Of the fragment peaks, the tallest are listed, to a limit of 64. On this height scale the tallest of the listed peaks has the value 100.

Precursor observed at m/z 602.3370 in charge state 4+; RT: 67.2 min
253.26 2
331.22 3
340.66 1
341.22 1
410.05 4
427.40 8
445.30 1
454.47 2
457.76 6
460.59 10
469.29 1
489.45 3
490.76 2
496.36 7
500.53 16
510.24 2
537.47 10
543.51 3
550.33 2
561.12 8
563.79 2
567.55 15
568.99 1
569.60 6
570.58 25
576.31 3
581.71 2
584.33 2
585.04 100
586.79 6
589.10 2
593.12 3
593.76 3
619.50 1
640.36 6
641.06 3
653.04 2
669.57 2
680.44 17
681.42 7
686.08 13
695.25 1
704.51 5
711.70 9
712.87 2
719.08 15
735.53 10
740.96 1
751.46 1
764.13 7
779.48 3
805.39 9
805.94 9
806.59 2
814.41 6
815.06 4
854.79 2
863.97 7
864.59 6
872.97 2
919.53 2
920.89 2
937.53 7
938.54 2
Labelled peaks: [(496.36, "y4"), (567.55, "y5"), (680.44, "y6"), (779.48, "y7"), (937.53, "y9"), (704.51, "y13++"), (500.53, "b3++"), (686.08, "b6++"), (735.53, "b7++"), (764.13, "b8++"), (814.41, "b9++"), (863.97, "b10++"), (719.08, "b14+++"), (460.59, "y9-H2O++"), (681.42, "y6 isotope"), (938.54, "y9 isotope")]
Candidate: (+304.21)-FK(+304.21)DPNC(+57.02)VGTVLASRPH (high)
Mods: a TMTpro tag on the N-terminus, a TMTpro tag on K2 and carbamidomethylation on C6 | Molecular formula: C94[13C]14H174N26[15N]4O29S | Monoisotopic mass: 2405.3135 Da | Precursor error: +2.2 ppm | Share of listed intensity explained: 34% | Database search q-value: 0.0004 | Cleavage: one end was not made by the enzyme | Order taken from the database: F1-D3, P4-C6, S13-R14, P15-H16

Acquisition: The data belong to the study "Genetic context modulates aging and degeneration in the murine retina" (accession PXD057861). Species: Mus musculus. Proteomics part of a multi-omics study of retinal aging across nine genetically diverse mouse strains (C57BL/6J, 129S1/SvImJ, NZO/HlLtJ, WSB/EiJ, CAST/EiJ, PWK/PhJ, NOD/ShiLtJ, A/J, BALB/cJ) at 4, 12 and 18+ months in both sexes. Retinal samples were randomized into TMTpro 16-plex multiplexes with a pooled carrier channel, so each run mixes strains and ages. Sample conditions: material: retina; mixed conditions: nine mouse strains at 4, 12 and 18 months, both sexes, plus pooled carrier channel. Digestion enzyme: trypsin. Fragmentation was carried out by CID, with Orbitrap Eclipse as the instrument. Fragment m/z values are accurate only to about 0.5.